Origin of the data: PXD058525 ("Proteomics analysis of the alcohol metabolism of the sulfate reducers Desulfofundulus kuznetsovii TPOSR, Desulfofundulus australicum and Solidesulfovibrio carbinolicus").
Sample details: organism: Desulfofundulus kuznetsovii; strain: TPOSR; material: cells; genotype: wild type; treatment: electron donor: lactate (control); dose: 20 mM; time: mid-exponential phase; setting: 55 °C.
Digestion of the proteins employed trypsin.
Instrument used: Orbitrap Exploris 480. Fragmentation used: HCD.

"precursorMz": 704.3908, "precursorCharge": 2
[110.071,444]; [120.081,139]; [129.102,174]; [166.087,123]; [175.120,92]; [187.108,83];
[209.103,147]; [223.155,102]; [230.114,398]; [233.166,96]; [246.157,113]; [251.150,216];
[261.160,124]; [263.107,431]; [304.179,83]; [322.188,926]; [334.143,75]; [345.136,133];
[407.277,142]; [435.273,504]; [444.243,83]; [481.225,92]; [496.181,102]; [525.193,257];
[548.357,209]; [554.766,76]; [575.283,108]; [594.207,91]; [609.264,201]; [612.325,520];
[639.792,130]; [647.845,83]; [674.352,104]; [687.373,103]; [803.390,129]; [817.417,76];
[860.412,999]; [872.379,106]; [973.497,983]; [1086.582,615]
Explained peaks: 175.120: y1 +R, 246.157: y2 +A, 575.283: y5 +AEE, 674.352: y6 +V, 803.390: y7 +E, 860.412: y8 +G, 973.497: y9 +I, 1086.582: y10 +L, 612.325: y11^2+ +H, 647.845: y12^2+ +A, 322.188: b3 +LAH, 435.273: b4 +L, 548.357: b5 +I, 304.179: b3-H2O, 407.277: a4, 209.103: internal AH, 223.155: internal HL-CO, 251.150: internal HL, 110.071: imm(H)
Putative peptide: LAHLIGEVAEEAR
How sure: 90%
PTMs: none
Explained intensity: 68%
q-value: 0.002
Source protein: Methyl-accepting chemotaxis protein (SAMN02745219_00167, A0A1M6AJZ8)
Residues: 21-33
Measured neutral mass: 1406.767 Da
Termini: one end was not made by the enzyme